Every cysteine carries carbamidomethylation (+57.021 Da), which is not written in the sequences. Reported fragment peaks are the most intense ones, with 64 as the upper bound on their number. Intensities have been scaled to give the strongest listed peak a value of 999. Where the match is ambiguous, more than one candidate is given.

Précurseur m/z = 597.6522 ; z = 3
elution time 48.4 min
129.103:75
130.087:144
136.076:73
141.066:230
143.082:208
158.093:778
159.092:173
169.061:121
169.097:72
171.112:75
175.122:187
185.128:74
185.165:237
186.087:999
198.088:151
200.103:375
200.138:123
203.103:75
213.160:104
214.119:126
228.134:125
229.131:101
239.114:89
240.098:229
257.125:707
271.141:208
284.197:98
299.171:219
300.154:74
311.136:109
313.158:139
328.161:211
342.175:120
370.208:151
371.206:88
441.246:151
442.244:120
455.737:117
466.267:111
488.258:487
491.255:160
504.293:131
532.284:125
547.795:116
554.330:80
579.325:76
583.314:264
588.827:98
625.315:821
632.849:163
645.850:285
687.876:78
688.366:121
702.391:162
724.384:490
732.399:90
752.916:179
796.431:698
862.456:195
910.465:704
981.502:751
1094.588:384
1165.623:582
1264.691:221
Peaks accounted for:
- 186.09: b(2)
- 625.32: y(6)
- 158.09: a(2)
- 981.50: y(9)
- 257.13: b(3)
- 910.47: y(8)
- 1165.62: y(11)
- 724.38: y(7)
- 488.26: y(5)
- 1094.59: y(10)
- 200.10: int(AQ)
- 583.31: y(11)^2
- 240.10: b(3)-NH3
- 1264.69: y(12)
- 299.17: int(AQV)
- 328.16: b(4)
- 143.08: int(AA)
- 271.14: int(AAQ)
- 175.12: y(1)
- 159.09: imm W
- 632.85: y(12)^2
- 491.26: y(9)^2
- 370.21: int(AAQV)
- 313.16: y(6)^2
- 214.12: int(AAA)
- 228.13: int(QV)
- 200.14: int(QV-CO)
- 688.37: y(13)-NH3^2
- 169.06: b(2)-NH3
- 442.24: int(ALAW)
- 342.18: int(AAAQ)
- 455.74: y(8)^2
- 547.80: y(10)^2
- 311.14: b(4)-NH3
- 229.13: a(3)
- 284.20: int(VAL)
- 732.40: y(14)^2
- 239.11: b(3)-H2O
- 371.21: int(LAW)
- 171.11: int(VA)
- 185.13: int(AL)
Likeliest peptide: NAAAAQVALAWVHGQAGR
Assignment confidence: confident
Alternatives: none found
Mods: none
Chemical formula: C78H123N27O22
Precursor error: +0.7 ppm
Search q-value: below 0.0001
Taxon: Frankia alni
Observed mass: 1789.935 Da

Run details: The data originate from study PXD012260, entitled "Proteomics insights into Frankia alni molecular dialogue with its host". The analysed material came from Frankia alni ACN14a. Sample conditions: strain: ACN14a. Digestion of the proteins employed trypsin. These spectra were measured on Q Exactive.